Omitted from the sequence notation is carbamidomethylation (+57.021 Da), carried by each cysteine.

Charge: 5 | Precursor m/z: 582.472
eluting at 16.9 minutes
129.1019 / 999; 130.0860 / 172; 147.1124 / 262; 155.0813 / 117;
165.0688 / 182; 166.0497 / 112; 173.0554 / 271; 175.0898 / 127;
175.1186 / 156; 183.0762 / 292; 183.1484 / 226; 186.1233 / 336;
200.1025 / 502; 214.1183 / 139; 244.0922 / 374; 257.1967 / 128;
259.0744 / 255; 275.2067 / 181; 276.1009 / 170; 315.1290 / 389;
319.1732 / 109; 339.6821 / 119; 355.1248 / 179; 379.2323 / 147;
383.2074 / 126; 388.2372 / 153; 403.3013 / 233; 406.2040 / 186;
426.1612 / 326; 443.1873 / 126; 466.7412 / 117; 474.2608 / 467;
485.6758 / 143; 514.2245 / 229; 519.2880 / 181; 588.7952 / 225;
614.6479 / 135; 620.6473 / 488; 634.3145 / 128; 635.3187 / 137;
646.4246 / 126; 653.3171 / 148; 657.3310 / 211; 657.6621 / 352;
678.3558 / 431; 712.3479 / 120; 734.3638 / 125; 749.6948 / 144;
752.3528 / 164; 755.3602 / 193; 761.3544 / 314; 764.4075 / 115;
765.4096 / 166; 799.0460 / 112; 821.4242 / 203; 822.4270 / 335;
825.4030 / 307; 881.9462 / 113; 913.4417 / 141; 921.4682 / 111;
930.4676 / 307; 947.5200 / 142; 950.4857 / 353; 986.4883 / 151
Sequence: AQDGAAMEM[+15.9949]QPLKSEEGGDGDEKDKKK
ID confidence: 65%
Alternative assignments: AQDGAAM[+15.9949]EMQPLKSEEGGDGDEKDKKK (prob. 35%)
Positional isomers that this scan does not fully resolve.
Ions assigned for the leading candidate: 147.1124 (y1), 275.2067 (y2), 403.3013 (y3), 646.4246 (y5), 388.2372 (y6++), 947.5200 (y8), 474.2608 (y8++), 588.7952 (y11++), 653.3171 (y12++), 761.3544 (y14++), 825.4030 (y15++), 881.9462 (y16++), 930.4676 (y17++), 620.6473 (y17+++), 712.3479 (y19+++), 755.3602 (y20+++), 799.0460 (y21+++), 200.1025 (b2), 315.1290 (b3), 443.1873 (b5), 514.2245 (b6), 129.1019 (y1-H2O), 130.0860 (y1-NH3), 257.1967 (y2-H2O), 379.2323 (y6-H2O++), 752.3528 (y14-H2O++), 921.4682 (y17-H2O++), 183.0762 (b2-NH3), 355.1248 (b4-NH3), 426.1612 (b5-NH3), 173.0554 (DG internal), 244.0922 (QD internal), 276.1009 (M[+15.9949]Q internal)

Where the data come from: Sampled organism(s): Homo sapiens. Sample details: clinical group: histologically normal; time: fetal; material: heart; extract: basic reversed-phase peptide fractionation; method: basic reversed-phase fractionation, LTQ Orbitrap Elite; fraction: 03. The proteins underwent trypsin digestion. Tandem mass spectra were obtained by HCD.